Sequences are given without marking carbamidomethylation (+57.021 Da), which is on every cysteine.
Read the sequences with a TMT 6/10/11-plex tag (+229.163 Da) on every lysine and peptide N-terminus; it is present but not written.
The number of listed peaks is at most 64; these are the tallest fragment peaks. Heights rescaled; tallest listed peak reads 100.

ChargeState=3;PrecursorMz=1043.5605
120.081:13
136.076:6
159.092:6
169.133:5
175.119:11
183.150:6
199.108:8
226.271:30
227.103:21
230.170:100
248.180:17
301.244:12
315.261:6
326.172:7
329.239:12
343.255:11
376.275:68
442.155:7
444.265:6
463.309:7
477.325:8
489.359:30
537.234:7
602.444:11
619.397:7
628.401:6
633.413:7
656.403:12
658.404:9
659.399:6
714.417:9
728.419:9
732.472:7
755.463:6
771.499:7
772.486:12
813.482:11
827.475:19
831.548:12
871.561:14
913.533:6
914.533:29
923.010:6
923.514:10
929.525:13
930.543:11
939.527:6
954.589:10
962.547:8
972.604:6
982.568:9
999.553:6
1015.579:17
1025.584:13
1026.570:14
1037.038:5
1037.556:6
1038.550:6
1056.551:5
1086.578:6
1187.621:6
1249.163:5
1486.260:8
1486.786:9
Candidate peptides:
* VNNVVWDLDRPLEEDCTLELLK - 90%
Calculated monoisotopic mass: 3127.6629 Da
Precursor error: -1.0 ppm
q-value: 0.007
Protein: Threonine--tRNA ligase 1, cytoplasmic (TARS1, P26639)
Residues: 122-143
Measured neutral mass: 3127.660 Da
Residues whose order the peaks leave open: N2-V4, W6-D7, L8-D9, R10-E19
What each peak is: 159.09 (imm(W)) | 230.17 (tag ion) | 301.24 (a1) | 329.24 (b1) | 376.28 (y1) | 489.36 (y2) | 602.44 (y3) | 628.40 (a4) | 656.40 (b4) | 755.46 (b5) | 923.01 (y13++) | 923.51 (b6-H2O) | 1037.04 (y15++) | 1037.56 (precursor-H2O+++) | 1038.55 (b7-H2O) | 1056.55 (b7) | 1187.62 (y17++)

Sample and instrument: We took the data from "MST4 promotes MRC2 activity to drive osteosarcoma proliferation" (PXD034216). The sample derives from Homo sapiens. Conditions of this sample: strain: SaOS-2; material: osteosarcoma cells; tmt mix: MST4 overexpression and empty vector control, three replicates each. Digest: trypsin. Mass spectrometer Orbitrap Fusion, fragmentation HCD.